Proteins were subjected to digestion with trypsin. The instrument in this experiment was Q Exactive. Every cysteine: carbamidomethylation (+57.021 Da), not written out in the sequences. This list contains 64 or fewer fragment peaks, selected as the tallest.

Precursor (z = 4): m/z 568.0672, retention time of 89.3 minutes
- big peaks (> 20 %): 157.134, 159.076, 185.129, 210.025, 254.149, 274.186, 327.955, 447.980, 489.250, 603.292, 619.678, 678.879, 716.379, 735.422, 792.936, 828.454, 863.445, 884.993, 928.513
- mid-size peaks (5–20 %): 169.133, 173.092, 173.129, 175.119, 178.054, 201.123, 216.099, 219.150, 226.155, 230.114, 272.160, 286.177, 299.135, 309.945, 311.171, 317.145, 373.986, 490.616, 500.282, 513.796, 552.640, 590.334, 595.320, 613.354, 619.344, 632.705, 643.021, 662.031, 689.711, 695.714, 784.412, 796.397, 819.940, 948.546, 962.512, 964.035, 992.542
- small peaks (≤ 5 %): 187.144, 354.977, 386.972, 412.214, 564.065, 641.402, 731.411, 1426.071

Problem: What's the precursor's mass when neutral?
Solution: By the relation M = (m/z − 1.00728) × 4, M is 2268.240 Da.

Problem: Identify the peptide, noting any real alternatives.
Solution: AITGASLADIMAKRNQKPEVR
Probability correct: 0.99

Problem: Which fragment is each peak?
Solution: 175.119 = y1, 274.186 = y2, 500.282 = y4, 513.796 = y8++, 613.354 = y10++, 678.879 = y11++, 735.422 = y12++, 490.616 = y12+++, 792.936 = y13++, 828.454 = y14++, 552.640 = y14+++, 884.993 = y15++, 590.334 = y15+++, 928.513 = y16++, 619.344 = y16+++, 964.035 = y17++, 643.021 = y17+++, 992.542 = y18++, 662.031 = y18+++, 695.714 = y19+++, 185.129 = b2, 286.177 = b3, 819.940 = y14-NH3++, 157.134 = a2, 159.076 = internal TG, 173.129 = internal SL-CO, 201.123 = internal SL, 216.099 = internal GAS, 226.155 = internal KP, 230.114 = internal TGA, 254.149 = internal ITG-H2O, 272.160 = internal ITG, 317.145 = internal TGAS, 619.678 = y16+++ 13C

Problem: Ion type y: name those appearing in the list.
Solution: y1, y2, y4, y8, y10, y11, y12, y13, y14, y15, y16, y17, y18 and y19.